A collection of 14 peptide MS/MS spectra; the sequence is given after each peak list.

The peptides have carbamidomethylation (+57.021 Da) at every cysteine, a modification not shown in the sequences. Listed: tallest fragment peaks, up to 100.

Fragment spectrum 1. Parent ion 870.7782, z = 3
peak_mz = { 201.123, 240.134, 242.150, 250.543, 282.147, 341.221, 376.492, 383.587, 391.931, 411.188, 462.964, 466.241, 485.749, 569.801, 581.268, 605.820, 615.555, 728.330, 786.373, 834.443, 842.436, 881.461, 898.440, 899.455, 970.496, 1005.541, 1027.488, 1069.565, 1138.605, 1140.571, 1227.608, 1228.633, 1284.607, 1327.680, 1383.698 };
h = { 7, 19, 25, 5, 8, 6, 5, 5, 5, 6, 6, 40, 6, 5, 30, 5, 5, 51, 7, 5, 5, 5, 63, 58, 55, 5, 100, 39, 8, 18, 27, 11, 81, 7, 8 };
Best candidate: KLWDQDIAVSAVGSIEGLFDYQR
Probability: 0.99
Modifications: none; Neutral mass: 2609.313 Da
Fragment ions:
* 1027.488 = y8
* 1284.607 = y11
* 898.440 = y7
* 899.455 = b7
* 970.496 = b8
* 728.330 = y5
* 466.241 = y3
* 1069.565 = b9
* 581.268 = y4
* 1227.608 = y10
* 1140.571 = y9
* 1383.698 = y12
* 1138.605 = b10-H2O
* 201.123 = SI internal
* 786.373 = b6
* 485.749 = b8^2
* 569.801 = b10-H2O^2
* 605.820 = b11-NH3^2
* 881.461 = b7-H2O

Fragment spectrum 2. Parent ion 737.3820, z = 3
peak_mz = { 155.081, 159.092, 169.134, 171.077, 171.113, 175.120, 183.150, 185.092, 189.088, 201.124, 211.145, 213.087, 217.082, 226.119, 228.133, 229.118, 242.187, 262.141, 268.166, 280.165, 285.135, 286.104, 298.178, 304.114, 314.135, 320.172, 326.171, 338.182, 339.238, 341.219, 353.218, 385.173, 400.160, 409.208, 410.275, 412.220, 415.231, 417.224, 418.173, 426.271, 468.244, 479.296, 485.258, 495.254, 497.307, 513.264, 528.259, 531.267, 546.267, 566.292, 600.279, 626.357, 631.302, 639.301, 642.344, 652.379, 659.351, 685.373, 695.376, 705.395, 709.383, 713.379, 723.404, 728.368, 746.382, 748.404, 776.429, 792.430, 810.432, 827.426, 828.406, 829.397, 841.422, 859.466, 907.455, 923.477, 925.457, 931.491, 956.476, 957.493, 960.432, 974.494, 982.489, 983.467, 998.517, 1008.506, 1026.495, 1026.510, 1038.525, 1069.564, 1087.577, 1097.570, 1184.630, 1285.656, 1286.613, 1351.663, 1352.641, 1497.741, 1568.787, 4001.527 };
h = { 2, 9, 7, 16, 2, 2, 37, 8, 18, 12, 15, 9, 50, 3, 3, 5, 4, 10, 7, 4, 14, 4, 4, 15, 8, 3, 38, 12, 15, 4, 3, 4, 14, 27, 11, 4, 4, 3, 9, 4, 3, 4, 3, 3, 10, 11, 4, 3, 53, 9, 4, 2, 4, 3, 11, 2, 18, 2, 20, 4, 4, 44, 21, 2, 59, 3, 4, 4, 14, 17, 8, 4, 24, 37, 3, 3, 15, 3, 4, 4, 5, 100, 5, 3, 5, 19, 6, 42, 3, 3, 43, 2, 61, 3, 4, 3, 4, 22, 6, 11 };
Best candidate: TDSPLKAPDTPLDISIHFDK
Probability: 0.99
Modifications: none; Neutral mass: 2209.124 Da
Fragment ions:
* 974.494 = y8
* 1184.630 = y10
* 746.382 = y6
* 546.267 = y4
* 217.082 = b2
* 713.379 = b7
* 1087.577 = y9
* 1026.510 = b10
* 326.171 = PLD internal
* 183.150 = PL-CO internal
* 859.466 = y7
* 409.208 = y3
* 695.376 = b7-H2O
* 1008.506 = b10-H2O
* 189.088 = a2
* 659.351 = y5
* 304.114 = b3
* 925.457 = b9
* 339.238 = PLK internal
* 211.145 = PL internal
* 810.432 = b8
* 400.160 = HFD internal
* 285.135 = HF internal
* 338.182 = SIH internal
* 201.124 = IS internal
* 642.344 = b6
* 410.275 = PLKA internal
* 262.141 = y2
* 213.087 = PD internal
* 314.135 = PDT internal
* 185.092 = SP internal
* 1568.787 = y14
* 998.517 = a10
* 229.118 = LD internal
* 792.430 = b8-H2O
* 956.476 = y8-H2O
* 528.259 = y4-H2O
* 242.187 = LK internal
* 280.165 = SPL-H2O internal
* 298.178 = SPL internal
* 385.173 = APDT internal
* 286.104 = b3-H2O
* 426.271 = SPLK internal
* 412.220 = KAPD internal
* 1351.663 = b13
* 907.455 = b9-H2O
* 639.301 = PDTPLD internal
* 1069.564 = y9-H2O
* 320.172 = SIH-H2O internal
* 728.368 = y6-H2O

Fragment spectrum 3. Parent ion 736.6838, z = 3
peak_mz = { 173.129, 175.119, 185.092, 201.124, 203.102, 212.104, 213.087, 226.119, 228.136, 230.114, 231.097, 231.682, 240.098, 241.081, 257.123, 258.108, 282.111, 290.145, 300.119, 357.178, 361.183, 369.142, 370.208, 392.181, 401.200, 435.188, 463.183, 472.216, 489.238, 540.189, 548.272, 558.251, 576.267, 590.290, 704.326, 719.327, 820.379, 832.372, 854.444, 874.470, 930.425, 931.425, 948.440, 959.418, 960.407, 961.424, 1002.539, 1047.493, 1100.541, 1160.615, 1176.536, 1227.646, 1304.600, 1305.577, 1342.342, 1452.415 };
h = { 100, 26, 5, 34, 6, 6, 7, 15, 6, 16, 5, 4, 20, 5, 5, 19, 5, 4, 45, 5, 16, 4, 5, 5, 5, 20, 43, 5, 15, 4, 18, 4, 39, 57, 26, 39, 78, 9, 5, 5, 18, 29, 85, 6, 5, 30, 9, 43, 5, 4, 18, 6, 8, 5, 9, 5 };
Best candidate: TVPSDYLQQEVQTETQADR
Probability: 0.99
Modifications: none; Neutral mass: 2207.030 Da
Fragment ions:
* 173.129 = a2
* 948.440 = y8
* 820.379 = y7
* 590.290 = y5
* 300.119 = PSD internal
* 463.183 = PSDY internal
* 1047.493 = y9
* 576.267 = PSDYL internal
* 719.327 = y6
* 201.124 = b2
* 931.425 = y8-NH3
* 704.326 = PSDYLQ internal
* 175.119 = y1
* 240.098 = QE-H2O internal
* 258.108 = QE internal
* 930.425 = y8-H2O
* 1176.536 = y10
* 361.183 = y3
* 230.114 = QT internal
* 489.238 = y4
* 1304.600 = y11
* 213.087 = TE-H2O internal
* 212.104 = QT-H2O internal
* 203.102 = TE-CO internal
* 370.208 = LQQ internal
* 472.216 = y4-NH3
* 257.123 = QQ internal
* 185.092 = PS internal
* 357.178 = QEV internal
* 392.181 = DYL internal
* 231.097 = TE internal
* 290.145 = y2

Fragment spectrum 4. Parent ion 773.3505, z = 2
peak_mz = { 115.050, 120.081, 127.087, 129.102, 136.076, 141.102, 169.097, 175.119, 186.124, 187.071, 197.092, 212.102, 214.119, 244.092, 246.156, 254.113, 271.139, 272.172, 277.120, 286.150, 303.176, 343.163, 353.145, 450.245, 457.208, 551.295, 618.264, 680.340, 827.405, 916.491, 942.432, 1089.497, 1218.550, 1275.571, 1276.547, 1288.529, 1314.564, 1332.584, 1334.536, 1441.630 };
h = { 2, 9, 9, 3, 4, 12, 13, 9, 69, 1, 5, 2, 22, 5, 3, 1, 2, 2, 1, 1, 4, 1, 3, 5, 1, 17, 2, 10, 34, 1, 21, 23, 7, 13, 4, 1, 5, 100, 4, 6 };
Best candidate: NVGGEFDFETFQR
Probability: 0.99
Modifications: none; Neutral mass: 1544.686 Da
Fragment ions:
* 1332.584 = y11
* 186.124 = a2
* 827.405 = y6
* 1089.497 = y8
* 214.119 = b2
* 942.432 = y7
* 551.295 = y4
* 1275.571 = y10
* 680.340 = y5
* 175.119 = y1
* 120.081 = F immonium
* 1218.550 = y9
* 197.092 = b2-NH3
* 244.092 = GGE internal
* 450.245 = y3
* 1314.564 = y11-H2O
* 303.176 = y2
* 115.050 = GG internal
* 271.139 = b3
* 286.150 = y2-NH3
* 187.071 = GE internal
* 254.113 = b3-NH3
* 343.163 = VGGE internal
* 277.120 = EF internal
* 457.208 = b5

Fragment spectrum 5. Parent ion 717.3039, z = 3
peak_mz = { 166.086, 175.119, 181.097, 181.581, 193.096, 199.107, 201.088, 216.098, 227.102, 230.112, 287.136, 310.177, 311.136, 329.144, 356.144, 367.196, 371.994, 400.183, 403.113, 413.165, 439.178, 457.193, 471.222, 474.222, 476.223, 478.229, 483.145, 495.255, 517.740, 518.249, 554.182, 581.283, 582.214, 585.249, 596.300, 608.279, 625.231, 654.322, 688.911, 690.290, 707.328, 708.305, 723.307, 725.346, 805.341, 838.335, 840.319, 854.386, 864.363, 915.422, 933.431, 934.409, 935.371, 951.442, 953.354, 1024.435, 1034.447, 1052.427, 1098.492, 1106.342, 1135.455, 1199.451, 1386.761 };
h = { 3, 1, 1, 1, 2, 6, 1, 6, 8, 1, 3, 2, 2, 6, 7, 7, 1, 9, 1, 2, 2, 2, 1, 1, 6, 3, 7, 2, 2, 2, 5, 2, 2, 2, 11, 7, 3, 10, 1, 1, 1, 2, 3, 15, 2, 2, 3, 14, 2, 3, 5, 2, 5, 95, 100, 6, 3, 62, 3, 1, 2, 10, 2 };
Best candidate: [Acetyl]-ASQAAHDDDVM[Oxidation]PEETQGYK
Probability: 0.99
Modifications: acetylation on the N-terminus and oxidation on M11; Neutral mass: 2148.890 Da
Fragment ions:
* 953.354 = b9
* 951.442 = y8
* 1052.427 = b10
* 725.346 = y6
* 854.386 = y7
* 596.300 = y5
* 1199.451 = b11
* 400.183 = b4
* 227.102 = PE internal
* 356.144 = PEE internal
* 483.145 = HDDD internal
* 367.196 = y3
* 608.279 = b6
* 216.098 = SQ internal
* 476.223 = y8^2
* 1024.435 = a10
* 199.107 = PE-CO internal
* 329.144 = b3
* 933.431 = y8-H2O
* 478.229 = y4-NH3
* 1098.492 = y9
* 723.307 = b7
* 287.136 = SQA internal
* 311.136 = b3-H2O
* 495.255 = y4
* 457.193 = PEET internal
* 585.249 = PEETQ internal
* 838.335 = b8
* 934.409 = y8-NH3
* 310.177 = y2
* 201.088 = b2
* 707.328 = y6-H2O
* 471.222 = b5
* 230.112 = TQ internal

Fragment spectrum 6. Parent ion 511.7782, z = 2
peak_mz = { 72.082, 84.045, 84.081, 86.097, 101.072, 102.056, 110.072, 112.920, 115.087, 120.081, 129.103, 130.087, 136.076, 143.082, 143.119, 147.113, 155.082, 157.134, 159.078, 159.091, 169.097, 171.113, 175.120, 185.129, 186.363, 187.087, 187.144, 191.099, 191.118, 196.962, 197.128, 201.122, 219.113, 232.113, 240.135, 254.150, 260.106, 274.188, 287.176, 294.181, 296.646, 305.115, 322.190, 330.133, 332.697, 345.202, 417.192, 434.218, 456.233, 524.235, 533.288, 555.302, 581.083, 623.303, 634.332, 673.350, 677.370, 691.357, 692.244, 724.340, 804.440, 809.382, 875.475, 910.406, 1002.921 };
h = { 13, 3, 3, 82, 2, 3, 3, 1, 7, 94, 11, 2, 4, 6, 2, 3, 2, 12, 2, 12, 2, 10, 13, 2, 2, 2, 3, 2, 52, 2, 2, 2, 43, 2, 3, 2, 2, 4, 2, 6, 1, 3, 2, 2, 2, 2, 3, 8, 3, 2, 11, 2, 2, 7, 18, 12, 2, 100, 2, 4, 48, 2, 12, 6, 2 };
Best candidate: FAIGTVCVR
Probability: 0.99
Modifications: only the fixed ones; Neutral mass: 1021.542 Da
Fragment ions:
* 691.357 = y6
* 120.081 = F immonium
* 86.097 = L/I immonium
* 191.118 = a2
* 804.440 = y7
* 219.113 = b2
* 634.332 = y5
* 72.082 = V immonium
* 175.120 = y1
* 875.475 = y8
* 157.134 = AI-CO internal
* 673.350 = y6-H2O
* 533.288 = y4
* 171.113 = IG internal
* 434.218 = y3
* 274.188 = y2
* 417.192 = y3-NH3
* 143.119 = IG-CO internal
* 232.113 = VC-CO internal
* 260.106 = VC internal
* 201.122 = TV internal
* 185.129 = AI internal
* 159.078 = GT internal

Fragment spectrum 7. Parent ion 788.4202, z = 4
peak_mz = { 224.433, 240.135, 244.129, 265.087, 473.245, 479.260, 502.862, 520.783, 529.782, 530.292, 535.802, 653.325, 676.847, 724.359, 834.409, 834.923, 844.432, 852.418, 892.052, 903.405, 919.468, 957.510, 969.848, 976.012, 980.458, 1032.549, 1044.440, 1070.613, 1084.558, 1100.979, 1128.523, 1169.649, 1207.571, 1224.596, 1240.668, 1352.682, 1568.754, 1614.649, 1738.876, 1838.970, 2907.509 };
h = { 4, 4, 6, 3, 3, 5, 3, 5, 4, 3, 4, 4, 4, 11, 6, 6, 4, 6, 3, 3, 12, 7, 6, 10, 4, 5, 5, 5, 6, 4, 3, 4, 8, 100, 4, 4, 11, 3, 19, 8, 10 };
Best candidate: AATPDGLGPHAVLLVAVSEKPFQQASEYVR
Probability: 0.90
Modifications: none; Neutral mass: 3149.652 Da
Fragment ions:
* 1224.596 = y10
* 1738.876 = y15
* 919.468 = y16^2
* 1568.754 = y13
* 724.359 = y6
* 976.012 = y17^2
* 2907.509 = y27
* 1207.571 = y10-NH3
* 834.409 = y14^2
* 244.129 = b3
* 969.848 = y27^3
* 852.418 = y7
* 1032.549 = y18^2
* 1240.668 = b25-H2O^2
* 980.458 = y8
* 653.325 = y5
* 1352.682 = y11
* 676.847 = y11^2

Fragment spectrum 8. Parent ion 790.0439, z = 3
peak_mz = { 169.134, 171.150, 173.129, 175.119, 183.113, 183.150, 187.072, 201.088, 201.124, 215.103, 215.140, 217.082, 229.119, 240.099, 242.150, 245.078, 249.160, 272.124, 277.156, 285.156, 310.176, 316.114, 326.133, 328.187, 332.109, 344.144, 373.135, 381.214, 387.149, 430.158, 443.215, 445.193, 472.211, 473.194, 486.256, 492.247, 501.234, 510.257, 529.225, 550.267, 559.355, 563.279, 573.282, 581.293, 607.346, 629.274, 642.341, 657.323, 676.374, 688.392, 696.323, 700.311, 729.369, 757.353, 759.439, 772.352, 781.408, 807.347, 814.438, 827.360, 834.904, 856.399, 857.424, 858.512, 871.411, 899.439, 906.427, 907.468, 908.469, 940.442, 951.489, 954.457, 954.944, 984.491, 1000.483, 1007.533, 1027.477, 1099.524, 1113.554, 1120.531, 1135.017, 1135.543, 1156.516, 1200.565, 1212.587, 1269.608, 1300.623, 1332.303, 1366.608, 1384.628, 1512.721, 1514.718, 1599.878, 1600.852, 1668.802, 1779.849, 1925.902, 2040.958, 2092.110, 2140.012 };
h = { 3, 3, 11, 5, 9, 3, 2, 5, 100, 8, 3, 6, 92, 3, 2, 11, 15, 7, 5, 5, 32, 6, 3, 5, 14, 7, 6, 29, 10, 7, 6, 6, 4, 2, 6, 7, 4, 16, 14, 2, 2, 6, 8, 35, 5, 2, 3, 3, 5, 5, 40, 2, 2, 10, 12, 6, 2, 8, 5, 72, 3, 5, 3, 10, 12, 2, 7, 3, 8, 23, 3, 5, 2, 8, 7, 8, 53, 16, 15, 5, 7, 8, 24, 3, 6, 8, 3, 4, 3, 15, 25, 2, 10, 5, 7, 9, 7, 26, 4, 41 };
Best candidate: VEVDEQGVKDLESLMDAEAYK
Probability: 0.99
Modifications: none; Neutral mass: 2367.110 Da
Fragment ions:
* 201.124 = a2
* 229.119 = b2
* 827.360 = y7
* 1027.477 = y9
* 2140.012 = y19
* 696.323 = y6
* 581.293 = y5
* 310.176 = y2
* 381.214 = y3
* 2040.958 = y18
* 1512.721 = y13
* 1156.516 = y10
* 940.442 = y8
* 510.257 = y4
* 1099.524 = b10
* 1384.628 = y12
* 245.078 = DE internal
* 387.149 = DAEA internal
* 1779.849 = y16-NH3
* 1269.608 = y11
* 984.491 = b9
* 215.103 = VD internal
* 1135.017 = y20^2
* 344.144 = EVD internal
* 430.158 = DEQG internal
* 272.124 = AEA internal
* 492.247 = y4-H2O
* 1668.802 = y15
* 1925.902 = y17
* 443.215 = b4
* 373.135 = DEQ internal
* 316.114 = DAE internal
* 217.082 = ES internal
* 1212.587 = b11
* 486.256 = KDLE internal
* 563.279 = y5-H2O
* 445.193 = DLES internal
* 328.187 = b3
* 285.156 = QGV internal
* 954.457 = y17-H2O^2
* 856.399 = b8
* 201.088 = AE internal
* 326.133 = EVD-H2O internal
* 1366.608 = y12-H2O
* 834.904 = y15^2
* 187.072 = DA internal
* 550.267 = b10^2
* 954.944 = y17-NH3^2
* 700.311 = b6

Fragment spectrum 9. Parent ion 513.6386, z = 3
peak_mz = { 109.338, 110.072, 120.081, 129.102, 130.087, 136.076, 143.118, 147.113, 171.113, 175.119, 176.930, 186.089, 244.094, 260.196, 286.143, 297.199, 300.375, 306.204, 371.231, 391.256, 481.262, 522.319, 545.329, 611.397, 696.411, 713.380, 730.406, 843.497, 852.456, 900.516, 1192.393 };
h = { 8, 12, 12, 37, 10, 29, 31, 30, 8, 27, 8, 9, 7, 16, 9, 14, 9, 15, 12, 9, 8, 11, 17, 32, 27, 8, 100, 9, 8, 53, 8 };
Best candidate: RKPGTVGLGQGVEIK
Probability: 0.90
Modifications: none; Neutral mass: 1537.894 Da
Fragment ions:
* 730.406 = y7
* 900.516 = y9
* 129.102 = y1-H2O
* 143.118 = GL-CO internal
* 147.113 = y1
* 696.411 = b7
* 545.329 = y5
* 260.196 = y2
* 371.231 = y3-H2O
* 522.319 = b5-H2O
* 130.087 = y1-NH3
* 843.497 = y8
* 171.113 = GL internal
* 713.380 = y7-NH3

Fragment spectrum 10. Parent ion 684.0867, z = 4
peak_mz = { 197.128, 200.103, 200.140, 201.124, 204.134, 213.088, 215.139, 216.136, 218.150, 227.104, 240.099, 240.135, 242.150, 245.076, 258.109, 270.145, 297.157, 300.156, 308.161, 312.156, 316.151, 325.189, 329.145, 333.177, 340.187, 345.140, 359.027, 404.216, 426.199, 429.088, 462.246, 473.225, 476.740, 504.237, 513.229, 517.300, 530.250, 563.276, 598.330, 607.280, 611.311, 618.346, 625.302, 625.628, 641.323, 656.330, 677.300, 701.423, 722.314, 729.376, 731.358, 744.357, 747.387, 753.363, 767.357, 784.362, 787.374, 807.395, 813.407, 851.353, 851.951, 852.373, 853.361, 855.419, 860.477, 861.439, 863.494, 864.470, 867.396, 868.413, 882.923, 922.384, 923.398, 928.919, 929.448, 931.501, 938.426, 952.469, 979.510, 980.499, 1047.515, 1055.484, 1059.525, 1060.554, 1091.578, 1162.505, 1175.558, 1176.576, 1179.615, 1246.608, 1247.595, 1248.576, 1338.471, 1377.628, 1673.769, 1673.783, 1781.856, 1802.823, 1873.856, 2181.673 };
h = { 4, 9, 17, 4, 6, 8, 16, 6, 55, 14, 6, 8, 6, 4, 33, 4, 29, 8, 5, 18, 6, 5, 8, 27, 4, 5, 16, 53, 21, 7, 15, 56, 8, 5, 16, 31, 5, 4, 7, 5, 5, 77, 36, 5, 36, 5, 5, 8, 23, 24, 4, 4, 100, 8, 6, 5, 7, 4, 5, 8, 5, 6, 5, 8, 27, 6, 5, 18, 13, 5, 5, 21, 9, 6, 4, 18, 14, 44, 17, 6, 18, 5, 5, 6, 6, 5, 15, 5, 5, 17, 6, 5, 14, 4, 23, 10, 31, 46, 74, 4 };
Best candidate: PAQESKPVDPATHEADEALETIADAK
Probability: 0.99
Modifications: none; Neutral mass: 2732.318 Da
Fragment ions:
* 747.387 = y7
* 618.346 = y6
* 1873.856 = b18
* 218.150 = y2
* 404.216 = y4
* 1802.823 = b17
* 952.469 = b9
* 625.302 = b18^3
* 641.323 = b6
* 258.109 = QE internal
* 517.300 = y5
* 1781.856 = y17
* 297.157 = b3
* 860.477 = y8
* 333.177 = y3
* 729.376 = y7-H2O
* 426.199 = b4
* 312.156 = b6-H2O^2
* 931.501 = y9
* 200.140 = y2-H2O
* 1246.608 = y12
* 215.139 = TI internal
* 513.229 = b5
* 1673.783 = b16
* 200.103 = AQ internal
* 476.740 = b9^2
* 329.145 = AQE internal
* 300.156 = IAD internal
* 213.088 = DP internal
* 316.151 = y3-NH3
* 240.099 = QE-H2O internal
* 1060.554 = y10
* 216.136 = SK internal
* 928.919 = b18-NH3^2
* 882.923 = y17-NH3^2
* 607.280 = PATHEA internal
* 611.311 = b12^2
* 345.140 = QES internal
* 197.128 = PV internal
* 201.124 = y2-NH3
* 270.145 = PAT internal
* 245.076 = DE internal
* 807.395 = y15^2
* 744.357 = b14^2

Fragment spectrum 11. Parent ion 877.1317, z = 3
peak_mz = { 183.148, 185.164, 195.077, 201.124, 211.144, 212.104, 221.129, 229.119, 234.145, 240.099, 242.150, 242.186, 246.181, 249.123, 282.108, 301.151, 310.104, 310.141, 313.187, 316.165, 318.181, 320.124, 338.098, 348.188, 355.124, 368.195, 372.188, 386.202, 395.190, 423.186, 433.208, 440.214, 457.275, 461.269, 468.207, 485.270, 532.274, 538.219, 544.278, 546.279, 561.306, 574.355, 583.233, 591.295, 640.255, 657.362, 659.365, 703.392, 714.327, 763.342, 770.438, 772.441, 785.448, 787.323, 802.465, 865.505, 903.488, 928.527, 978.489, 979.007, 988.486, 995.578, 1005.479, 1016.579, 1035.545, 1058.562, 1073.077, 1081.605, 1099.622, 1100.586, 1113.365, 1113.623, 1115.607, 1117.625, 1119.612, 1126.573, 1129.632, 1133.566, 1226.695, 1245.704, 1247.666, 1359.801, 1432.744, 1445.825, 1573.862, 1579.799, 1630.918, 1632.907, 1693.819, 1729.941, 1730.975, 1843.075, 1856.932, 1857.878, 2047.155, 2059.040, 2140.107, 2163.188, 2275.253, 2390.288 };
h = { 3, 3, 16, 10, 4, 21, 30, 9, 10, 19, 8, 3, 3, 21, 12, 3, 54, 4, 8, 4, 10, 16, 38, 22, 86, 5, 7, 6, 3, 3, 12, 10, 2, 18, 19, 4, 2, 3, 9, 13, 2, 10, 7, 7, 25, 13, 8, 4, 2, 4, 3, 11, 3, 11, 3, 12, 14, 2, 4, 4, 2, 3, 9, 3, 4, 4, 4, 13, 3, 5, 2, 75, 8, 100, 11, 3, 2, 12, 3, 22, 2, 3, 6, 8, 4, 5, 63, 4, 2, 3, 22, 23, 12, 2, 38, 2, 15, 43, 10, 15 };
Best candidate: TFIQALVYNFSVLKELGDESEVK
Probability: 0.90
Modifications: none; Neutral mass: 2628.373 Da
Fragment ions:
* 221.129 = a2
* 249.123 = b2
* 2140.107 = y19
* 657.362 = b6-NH3
* 1856.932 = y16
* 1133.566 = y10
* 544.278 = b5-NH3
* 1005.479 = y9
* 591.295 = y5
* 1432.744 = y13
* 1579.799 = y14
* 978.489 = y17^2
* 763.342 = y7
* 246.181 = y2
* 561.306 = b5

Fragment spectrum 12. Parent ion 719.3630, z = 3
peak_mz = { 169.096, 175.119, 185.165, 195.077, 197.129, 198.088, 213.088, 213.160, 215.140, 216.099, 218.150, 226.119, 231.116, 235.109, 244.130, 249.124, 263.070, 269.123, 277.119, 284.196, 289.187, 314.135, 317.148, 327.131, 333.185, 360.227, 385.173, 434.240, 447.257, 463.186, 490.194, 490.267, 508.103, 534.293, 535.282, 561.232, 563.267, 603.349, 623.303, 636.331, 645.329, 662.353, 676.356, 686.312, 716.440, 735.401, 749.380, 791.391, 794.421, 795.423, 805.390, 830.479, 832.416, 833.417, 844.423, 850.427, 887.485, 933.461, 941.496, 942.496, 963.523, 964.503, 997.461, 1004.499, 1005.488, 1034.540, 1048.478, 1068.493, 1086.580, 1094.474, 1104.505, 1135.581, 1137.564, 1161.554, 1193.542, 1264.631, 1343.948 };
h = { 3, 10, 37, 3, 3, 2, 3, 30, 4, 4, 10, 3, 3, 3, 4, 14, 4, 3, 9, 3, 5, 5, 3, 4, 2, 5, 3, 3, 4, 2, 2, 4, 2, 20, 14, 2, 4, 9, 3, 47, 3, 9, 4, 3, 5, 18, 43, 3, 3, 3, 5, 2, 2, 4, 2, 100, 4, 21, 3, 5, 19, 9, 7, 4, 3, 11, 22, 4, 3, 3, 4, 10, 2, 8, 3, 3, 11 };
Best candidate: VLADGTYATETALTSQSSAAAK
Probability: 0.99
Modifications: none; Neutral mass: 2155.067 Da
Fragment ions:
* 850.427 = y9
* 749.380 = y8
* 185.165 = a2
* 213.160 = b2
* 534.293 = y6
* 963.523 = y10
* 1034.540 = y11
* 1135.581 = y12
* 218.150 = y2
* 662.353 = y7
* 289.187 = y3
* 360.227 = y4
* 216.099 = SQ internal
* 447.257 = y5
* 215.140 = LT internal
* 1104.505 = b11-H2O
* 645.329 = y7-NH3
* 317.148 = TSQ internal
* 235.109 = YA internal
* 197.129 = LT-H2O internal
* 791.391 = b8
* 284.196 = b3
* 1264.631 = y13
* 832.416 = y9-H2O
* 198.088 = SQ-H2O internal

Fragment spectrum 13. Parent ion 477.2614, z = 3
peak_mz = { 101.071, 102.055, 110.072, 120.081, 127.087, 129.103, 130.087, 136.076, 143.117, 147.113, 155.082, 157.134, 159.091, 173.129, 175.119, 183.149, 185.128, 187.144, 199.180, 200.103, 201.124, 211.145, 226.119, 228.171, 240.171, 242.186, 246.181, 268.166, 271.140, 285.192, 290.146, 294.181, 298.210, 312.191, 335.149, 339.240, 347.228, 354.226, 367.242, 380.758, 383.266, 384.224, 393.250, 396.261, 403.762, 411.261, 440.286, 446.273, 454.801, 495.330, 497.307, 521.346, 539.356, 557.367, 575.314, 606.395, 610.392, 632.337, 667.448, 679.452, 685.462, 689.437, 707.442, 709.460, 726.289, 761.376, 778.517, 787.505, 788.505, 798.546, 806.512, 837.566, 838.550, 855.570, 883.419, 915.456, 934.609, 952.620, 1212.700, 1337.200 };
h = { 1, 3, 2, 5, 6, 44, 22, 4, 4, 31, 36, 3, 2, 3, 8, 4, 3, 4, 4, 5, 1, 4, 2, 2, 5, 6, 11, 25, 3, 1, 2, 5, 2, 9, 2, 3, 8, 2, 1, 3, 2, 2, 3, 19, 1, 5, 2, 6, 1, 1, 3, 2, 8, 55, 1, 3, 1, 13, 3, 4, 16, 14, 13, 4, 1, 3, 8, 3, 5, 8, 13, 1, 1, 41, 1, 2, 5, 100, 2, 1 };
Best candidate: AQALLATEGETGIR
Probability: 0.90
Modifications: none; Neutral mass: 1428.762 Da
Fragment ions:
* 632.337 = y6
* 175.119 = y1
* 446.273 = y4
* 200.103 = b2
* 271.140 = b3
* 102.055 = E immonium
* 761.376 = y7
* 497.307 = b5
* 915.456 = y9-H2O
* 384.224 = b4
* 101.071 = Q immonium
* 575.314 = y5

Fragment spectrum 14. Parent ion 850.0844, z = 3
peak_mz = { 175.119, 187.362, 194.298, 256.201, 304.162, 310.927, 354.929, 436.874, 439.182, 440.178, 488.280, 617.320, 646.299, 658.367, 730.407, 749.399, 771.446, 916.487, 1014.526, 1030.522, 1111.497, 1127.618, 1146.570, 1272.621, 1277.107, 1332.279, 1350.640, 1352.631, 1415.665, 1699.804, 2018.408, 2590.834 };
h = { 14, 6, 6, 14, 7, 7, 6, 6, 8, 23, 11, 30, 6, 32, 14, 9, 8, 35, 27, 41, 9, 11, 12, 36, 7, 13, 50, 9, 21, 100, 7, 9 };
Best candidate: IAETQEAYAAEVNQNWLEAIER
Probability: 0.90
Modifications: none; Neutral mass: 2547.231 Da
Fragment ions:
* 1030.522 = y8
* 1272.621 = y10
* 916.487 = y7
* 617.320 = y5
* 175.119 = y1
* 730.407 = y6
* 488.280 = y4
* 304.162 = y2

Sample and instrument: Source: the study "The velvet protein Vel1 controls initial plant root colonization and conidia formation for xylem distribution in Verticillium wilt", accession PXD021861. The sample under study is from Verticillium dahliae JR2. The study characterises the four velvet proteins of the plant-pathogenic fungus Verticillium dahliae (Vel1, Vel2, Vel3, Vos1) in development, secondary metabolism and tomato infection. For the proteomics part, GFP-tagged velvet proteins were affinity-purified from vegetative mycelium with GFP-Trap beads and compared with free GFP and wild-type controls to find interaction partners. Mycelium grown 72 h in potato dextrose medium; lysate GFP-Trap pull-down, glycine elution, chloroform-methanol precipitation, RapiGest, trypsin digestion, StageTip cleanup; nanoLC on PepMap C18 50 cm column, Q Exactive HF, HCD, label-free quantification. The proteins underwent trypsin digestion. Acquisition was done on Q Exactive HF. Where isotope peaks gave a fragment's charge, it was converted to its singly charged m/z.